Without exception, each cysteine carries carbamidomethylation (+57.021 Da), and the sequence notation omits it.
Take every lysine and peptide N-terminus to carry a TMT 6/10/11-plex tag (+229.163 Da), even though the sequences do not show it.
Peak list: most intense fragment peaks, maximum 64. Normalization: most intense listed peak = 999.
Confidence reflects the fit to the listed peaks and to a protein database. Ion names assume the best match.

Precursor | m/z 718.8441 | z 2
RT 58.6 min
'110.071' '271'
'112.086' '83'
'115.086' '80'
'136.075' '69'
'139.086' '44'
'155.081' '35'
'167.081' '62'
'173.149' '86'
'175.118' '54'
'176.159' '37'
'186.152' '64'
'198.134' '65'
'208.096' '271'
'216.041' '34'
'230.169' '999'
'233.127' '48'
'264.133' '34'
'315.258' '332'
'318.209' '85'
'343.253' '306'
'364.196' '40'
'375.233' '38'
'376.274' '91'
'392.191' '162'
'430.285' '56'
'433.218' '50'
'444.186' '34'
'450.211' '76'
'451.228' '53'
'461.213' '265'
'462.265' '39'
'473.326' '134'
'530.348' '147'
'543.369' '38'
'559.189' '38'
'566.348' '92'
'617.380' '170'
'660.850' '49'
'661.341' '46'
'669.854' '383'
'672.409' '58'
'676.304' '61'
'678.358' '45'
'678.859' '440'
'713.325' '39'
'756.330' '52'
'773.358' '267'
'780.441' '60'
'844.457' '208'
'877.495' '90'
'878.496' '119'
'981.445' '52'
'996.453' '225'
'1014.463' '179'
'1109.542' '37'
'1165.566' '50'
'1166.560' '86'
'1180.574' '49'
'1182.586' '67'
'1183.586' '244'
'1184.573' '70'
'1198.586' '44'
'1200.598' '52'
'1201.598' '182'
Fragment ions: {"175.118": "y1+ +R", "450.211": "y4+ +SMG", "676.304": "y6+ +PE", "773.358": "y7+ +P", "343.253": "b1+ +I", "756.330": "y7-NH3+", "996.453": "y10-H3PO4+", "566.348": "b4-H3PO4+", "315.258": "a1+", "669.854": "parent-H3PO4++", "112.086": "imm(R-NH3)", "230.169": "tag ion"}
ID: IPGS[Phospho]PPESMGR (99%)
Molecular formula: C55[13C]4H99N15[15N]O21PS | Calculated monoisotopic mass: 1435.6734 Da | Bonds covered: 5 of 10 | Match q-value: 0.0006 | Stretches of unproven order: P2-S4, P6-E7, S8-G10

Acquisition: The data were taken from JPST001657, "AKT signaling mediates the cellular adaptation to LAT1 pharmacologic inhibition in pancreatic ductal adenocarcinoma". The sample is from Homo sapiens. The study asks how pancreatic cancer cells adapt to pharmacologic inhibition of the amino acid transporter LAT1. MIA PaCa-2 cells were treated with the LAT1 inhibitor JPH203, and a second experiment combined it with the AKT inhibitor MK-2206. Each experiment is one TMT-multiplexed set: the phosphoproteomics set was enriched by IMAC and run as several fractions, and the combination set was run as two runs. Proteins were digested with trypsin. Recorded on Q Exactive.